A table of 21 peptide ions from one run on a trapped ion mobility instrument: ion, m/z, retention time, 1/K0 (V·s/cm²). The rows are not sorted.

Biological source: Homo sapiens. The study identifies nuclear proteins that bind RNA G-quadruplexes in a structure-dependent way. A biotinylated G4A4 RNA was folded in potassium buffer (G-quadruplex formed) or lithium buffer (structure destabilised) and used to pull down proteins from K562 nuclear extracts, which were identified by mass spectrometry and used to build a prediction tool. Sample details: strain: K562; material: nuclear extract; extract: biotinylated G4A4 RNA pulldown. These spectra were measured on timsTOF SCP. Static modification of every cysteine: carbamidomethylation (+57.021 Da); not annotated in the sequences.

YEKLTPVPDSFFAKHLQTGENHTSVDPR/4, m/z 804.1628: 23.9 min, 1/K0 1.020
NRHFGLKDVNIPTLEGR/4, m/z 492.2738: 23.9 min, 1/K0 0.791
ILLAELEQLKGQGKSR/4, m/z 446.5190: 26.0 min, 1/K0 0.791
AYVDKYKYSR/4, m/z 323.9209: 12.2 min, 1/K0 0.663
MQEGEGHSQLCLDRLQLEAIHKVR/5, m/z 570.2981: 22.8 min, 1/K0 0.863
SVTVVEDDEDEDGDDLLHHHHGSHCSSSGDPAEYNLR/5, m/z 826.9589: 19.4 min, 1/K0 1.016
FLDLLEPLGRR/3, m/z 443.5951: 34.3 min, 1/K0 0.774
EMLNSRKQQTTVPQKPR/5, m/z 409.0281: 9.4 min, 1/K0 0.747
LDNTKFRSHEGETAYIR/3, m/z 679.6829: 13.3 min, 1/K0 0.888
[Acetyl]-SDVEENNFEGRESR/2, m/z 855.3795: 17.1 min, 1/K0 1.058
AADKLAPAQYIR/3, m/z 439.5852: 18.8 min, 1/K0 0.757
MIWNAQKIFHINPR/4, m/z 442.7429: 29.3 min, 1/K0 0.771
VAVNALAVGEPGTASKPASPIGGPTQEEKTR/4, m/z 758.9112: 20.4 min, 1/K0 1.018
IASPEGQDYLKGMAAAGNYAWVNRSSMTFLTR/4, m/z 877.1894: 37.9 min, 1/K0 1.071
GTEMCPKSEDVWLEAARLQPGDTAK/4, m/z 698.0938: 28.6 min, 1/K0 0.960
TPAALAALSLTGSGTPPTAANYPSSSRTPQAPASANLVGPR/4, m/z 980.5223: 31.5 min, 1/K0 1.194
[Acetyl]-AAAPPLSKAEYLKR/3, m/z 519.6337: 20.2 min, 1/K0 0.797
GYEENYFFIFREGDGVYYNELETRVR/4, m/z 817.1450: 39.5 min, 1/K0 1.010
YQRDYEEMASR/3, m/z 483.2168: 14.2 min, 1/K0 0.742
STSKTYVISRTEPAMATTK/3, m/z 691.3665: 15.1 min, 1/K0 0.939
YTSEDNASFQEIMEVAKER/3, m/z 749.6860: 32.6 min, 1/K0 0.974